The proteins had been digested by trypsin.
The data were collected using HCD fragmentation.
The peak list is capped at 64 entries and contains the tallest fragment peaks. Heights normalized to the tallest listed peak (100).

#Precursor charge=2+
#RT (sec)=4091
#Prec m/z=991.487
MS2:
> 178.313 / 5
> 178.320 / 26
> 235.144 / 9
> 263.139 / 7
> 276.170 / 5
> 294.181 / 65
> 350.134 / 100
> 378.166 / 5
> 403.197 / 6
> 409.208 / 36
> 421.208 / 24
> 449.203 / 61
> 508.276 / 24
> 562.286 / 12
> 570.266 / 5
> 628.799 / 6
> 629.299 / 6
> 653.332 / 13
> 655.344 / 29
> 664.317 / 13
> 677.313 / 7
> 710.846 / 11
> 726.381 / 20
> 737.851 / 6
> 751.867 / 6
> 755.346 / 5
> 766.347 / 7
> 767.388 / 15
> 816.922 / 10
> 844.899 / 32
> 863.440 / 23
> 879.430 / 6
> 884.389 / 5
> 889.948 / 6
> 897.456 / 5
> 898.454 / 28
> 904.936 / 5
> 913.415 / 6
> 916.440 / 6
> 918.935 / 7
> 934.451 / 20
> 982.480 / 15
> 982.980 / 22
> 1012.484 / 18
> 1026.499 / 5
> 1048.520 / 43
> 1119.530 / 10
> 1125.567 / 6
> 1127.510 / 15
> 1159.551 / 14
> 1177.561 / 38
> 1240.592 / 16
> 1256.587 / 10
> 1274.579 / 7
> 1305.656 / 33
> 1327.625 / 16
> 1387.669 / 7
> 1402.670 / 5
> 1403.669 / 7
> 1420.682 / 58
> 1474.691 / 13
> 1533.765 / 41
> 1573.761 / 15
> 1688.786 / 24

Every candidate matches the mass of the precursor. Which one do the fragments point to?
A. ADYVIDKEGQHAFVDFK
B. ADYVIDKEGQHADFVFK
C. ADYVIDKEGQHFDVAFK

The answer is ADYVIDKEGQHAFVDFK, option A.

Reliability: 99%
Assigned peaks:
294.18: y2 +FK
409.21: y3 +D
508.28: y4 +V
655.34: y5 +F
726.38: y6 +A
863.44: y7 +H
1048.52: y9 +GQ
1177.56: y10 +E
1305.66: y11 +K
653.33: y11(2+)
1420.68: y12 +D
710.85: y12(2+)
1533.77: y13 +I
767.39: y13(2+)
816.92: y14(2+) +V
898.45: y15(2+) +Y
350.13: b3 +ADY
449.20: b4 +V
562.29: b5 +I
677.31: b6 +D
934.45: b8 +KE
1119.53: b10 +GQ
1256.59: b11 +H
628.80: b11(2+)
1327.63: b12 +A
664.32: b12(2+)
1474.69: b13 +F
737.85: b13(2+)
1573.76: b14 +V
1688.79: b15 +D
844.90: b15(2+)
276.17: y2-18
1159.55: y10-18
1402.67: y12-18
1403.67: y12-17
889.95: y15-17(2+)
916.44: b8-18
421.21: a4
982.48: precursor-18(2+)
982.98: precursor-17(2+)
235.14: int(YV-28)
263.14: int(YV)
378.17: int(DYV)
629.30: b11(2+) iso1